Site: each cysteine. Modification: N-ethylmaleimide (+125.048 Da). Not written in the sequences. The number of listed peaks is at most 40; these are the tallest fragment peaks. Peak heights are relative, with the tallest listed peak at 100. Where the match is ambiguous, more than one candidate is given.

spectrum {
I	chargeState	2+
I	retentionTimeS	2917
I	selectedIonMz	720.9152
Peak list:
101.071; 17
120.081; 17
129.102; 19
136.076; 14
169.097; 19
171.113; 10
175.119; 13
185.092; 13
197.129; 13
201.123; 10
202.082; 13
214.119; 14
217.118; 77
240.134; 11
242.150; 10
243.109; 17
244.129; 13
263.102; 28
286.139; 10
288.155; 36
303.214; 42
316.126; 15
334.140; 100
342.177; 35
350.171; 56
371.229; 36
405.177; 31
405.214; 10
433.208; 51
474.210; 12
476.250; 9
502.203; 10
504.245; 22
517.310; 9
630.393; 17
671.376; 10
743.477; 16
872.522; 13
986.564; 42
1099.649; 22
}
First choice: VNQLNEIIVDKR
Confidence: 99%
Formula: C62H109N19O20; Precursor mass error: +4.3 ppm; Bonds covered: 10 of 11; Precursor neutral mass: 1439.816 Da; Peptide ends: one end was not made by the enzyme; Order not shown by the fragments: V9-D10
Peak annotations:
ion	m/z
Imm-Q	101.071
y1	175.119
b2	214.119
y2	303.214
b3	342.177
y4	517.310
y5	630.393
y11^2	671.376
y6	743.477
y7	872.522
y8	986.564
y9	1099.649

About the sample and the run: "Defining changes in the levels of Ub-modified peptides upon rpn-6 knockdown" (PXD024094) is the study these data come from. The sample under study is from Caenorhabditis elegans. Sample details: material: whole worms; genotype: wild type; time: day 5 of adulthood; extract: diGly (K-ε-GG) peptide enrichment; treatment: vector RNAi (control). Protein digestion was performed with trypsin. MS/MS on Q Exactive HF, fragmentation by HCD.